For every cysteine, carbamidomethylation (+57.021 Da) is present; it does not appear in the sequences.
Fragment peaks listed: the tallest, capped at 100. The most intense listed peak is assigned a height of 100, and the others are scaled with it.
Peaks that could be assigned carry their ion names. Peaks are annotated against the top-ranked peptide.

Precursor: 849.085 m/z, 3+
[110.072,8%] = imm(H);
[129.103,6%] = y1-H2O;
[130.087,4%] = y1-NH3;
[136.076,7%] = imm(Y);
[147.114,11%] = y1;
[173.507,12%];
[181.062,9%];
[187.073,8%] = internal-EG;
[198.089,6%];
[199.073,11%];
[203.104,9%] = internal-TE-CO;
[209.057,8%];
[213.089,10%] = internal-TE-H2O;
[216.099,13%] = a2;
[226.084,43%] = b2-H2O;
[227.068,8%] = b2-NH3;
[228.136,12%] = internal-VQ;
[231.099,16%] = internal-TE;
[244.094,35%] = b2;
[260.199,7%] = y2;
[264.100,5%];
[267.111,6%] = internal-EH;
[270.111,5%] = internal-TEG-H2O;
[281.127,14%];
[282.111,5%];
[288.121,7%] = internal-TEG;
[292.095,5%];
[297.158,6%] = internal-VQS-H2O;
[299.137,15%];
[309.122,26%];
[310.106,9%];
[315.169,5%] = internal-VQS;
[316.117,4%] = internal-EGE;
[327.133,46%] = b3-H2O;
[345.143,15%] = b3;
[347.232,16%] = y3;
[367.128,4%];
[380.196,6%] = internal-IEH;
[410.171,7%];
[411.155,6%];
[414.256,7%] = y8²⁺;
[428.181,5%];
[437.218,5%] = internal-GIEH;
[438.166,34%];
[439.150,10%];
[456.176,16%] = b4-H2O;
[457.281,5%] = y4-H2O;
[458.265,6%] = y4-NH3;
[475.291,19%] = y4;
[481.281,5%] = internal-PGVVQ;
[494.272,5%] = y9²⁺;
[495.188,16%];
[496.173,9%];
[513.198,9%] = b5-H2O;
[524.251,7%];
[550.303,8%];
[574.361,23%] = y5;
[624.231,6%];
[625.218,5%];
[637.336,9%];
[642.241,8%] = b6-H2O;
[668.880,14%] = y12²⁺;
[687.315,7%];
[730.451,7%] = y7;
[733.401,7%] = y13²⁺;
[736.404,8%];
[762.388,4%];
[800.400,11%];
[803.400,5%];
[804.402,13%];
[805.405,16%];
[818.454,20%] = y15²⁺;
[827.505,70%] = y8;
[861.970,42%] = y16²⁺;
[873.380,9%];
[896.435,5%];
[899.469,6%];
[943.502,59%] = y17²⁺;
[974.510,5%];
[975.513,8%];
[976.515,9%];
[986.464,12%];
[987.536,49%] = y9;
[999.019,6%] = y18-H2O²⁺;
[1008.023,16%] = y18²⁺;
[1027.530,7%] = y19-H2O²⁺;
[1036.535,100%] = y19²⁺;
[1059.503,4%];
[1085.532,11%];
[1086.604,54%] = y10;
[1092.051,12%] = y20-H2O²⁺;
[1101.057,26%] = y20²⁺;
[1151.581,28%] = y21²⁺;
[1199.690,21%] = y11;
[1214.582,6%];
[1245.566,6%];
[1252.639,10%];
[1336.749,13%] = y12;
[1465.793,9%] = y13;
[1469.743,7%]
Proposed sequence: ENTEGEYSGIEHIVCPGVVQSIK (confident)
Chemical formula: C109H173N29O39S; Calculated mass: 2544.2166 Da; Explained intensity: 70%; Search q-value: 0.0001; From protein: Isocitrate dehydrogenase [NAD] subunit 2, mitochondrial (IDH2, P28241); Location: 151-173; Measured neutral mass: 2544.233 Da; Residues whose order the peaks leave open: E1-N2, G9-I10, G17-V18

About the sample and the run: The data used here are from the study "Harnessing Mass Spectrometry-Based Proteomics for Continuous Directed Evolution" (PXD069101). The sample derives from Saccharomyces cerevisiae. The sample: method: nano C18 LC, Orbitrap Fusion DDA, label-free. Proteolytic enzyme: trypsin. Ions fragmented via HCD.